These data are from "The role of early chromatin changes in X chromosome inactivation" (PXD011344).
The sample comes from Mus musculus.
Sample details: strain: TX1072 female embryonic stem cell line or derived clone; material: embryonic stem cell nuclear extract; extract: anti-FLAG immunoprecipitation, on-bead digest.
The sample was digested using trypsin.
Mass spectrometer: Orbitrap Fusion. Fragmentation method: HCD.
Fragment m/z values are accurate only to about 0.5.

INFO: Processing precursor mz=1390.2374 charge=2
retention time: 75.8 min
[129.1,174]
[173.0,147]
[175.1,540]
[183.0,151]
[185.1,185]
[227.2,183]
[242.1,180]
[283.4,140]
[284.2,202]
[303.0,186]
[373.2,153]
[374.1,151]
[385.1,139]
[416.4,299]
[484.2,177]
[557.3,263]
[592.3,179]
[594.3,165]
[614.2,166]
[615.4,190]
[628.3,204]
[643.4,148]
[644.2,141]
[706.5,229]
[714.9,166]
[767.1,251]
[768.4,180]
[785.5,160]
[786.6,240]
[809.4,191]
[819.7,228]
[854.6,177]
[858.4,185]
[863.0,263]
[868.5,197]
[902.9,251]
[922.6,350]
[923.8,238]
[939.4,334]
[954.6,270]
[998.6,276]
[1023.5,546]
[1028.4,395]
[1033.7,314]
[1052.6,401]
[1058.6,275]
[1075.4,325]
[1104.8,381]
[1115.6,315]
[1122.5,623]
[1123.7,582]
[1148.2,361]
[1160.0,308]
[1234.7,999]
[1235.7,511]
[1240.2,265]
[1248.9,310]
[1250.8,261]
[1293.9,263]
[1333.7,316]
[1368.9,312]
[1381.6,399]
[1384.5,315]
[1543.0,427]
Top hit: VFGPTIVAHTVPNPDPVTMFQDIKR (90%)
Modifications: none; Calculated monoisotopic mass: 2778.4527 Da; Error: +2.7 ppm; Backbone bonds with an ion: 10 of 24; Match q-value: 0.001; Protein: Rac GTPase-activating protein 1 (Racgap1, Q9WVM1)
Identified fragments:
175.1 → y1
373.2 → a4
416.4 → y3
484.2 → b5-H2O
615.4 → b6
714.9 → y12-H2O++
768.4 → b8-NH3
785.5 → b8
922.6 → b9
923.8 → b9 isotope
1023.5 → b10
1033.7 → y18++
1122.5 → b11
1234.7 → y10
1235.7 → y10 isotope
1333.7 → b13
1381.6 → precursor-H2O++